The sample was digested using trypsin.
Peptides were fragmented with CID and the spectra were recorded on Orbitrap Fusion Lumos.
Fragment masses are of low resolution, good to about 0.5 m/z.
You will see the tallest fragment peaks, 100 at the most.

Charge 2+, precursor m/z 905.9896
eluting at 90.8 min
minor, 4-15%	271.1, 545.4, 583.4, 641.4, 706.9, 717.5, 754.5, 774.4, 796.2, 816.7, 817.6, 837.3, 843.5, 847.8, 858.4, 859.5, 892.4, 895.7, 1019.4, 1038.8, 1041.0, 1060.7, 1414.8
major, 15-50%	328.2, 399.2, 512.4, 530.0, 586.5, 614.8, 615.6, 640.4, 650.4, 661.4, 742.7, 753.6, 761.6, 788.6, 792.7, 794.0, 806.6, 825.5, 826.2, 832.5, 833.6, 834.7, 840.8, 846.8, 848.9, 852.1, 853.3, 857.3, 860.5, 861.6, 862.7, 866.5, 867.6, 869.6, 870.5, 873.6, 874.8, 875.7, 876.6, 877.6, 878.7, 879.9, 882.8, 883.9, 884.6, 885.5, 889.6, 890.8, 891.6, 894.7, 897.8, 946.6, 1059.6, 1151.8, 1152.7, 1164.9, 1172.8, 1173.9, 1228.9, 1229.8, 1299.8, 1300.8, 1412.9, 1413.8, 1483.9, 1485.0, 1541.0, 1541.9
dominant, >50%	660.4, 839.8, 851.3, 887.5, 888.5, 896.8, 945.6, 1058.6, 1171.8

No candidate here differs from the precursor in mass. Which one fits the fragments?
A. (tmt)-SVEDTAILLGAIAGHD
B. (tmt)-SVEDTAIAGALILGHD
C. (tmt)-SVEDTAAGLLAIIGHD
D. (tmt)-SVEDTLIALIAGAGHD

(A)
b and y ions matched to peaks: 22 for A, 12 for B, 11 for C and 16 for D.

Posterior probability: 99%
Marked peaks:
- y2, 271.1
- y3, 328.2
- y4, 399.2
- y5, 512.4
- y6, 583.4
- y7, 640.4
- y8, 753.6
- y9, 866.5
- y12, 1151.8
- b3, 545.4
- b4, 660.4
- b5, 761.6
- b6, 832.5
- b7, 945.6
- b8, 1058.6
- b9, 1171.8
- b11, 1299.8
- b12, 1412.9
- b13, 1483.9
- b14, 1541.0
- b15^2, 839.8
- precursor-18^2, 896.8
- y7 13C, 641.4
- b4 13C, 661.4
- y8 13C, 754.5
- y9 13C, 867.6
- b7 13C, 946.6
- b8 13C, 1059.6
- y12 13C, 1152.7
- b9 13C, 1172.8
- b11 13C, 1300.8
- b12 13C, 1413.8
- b13 13C, 1485.0
- b14 13C, 1541.9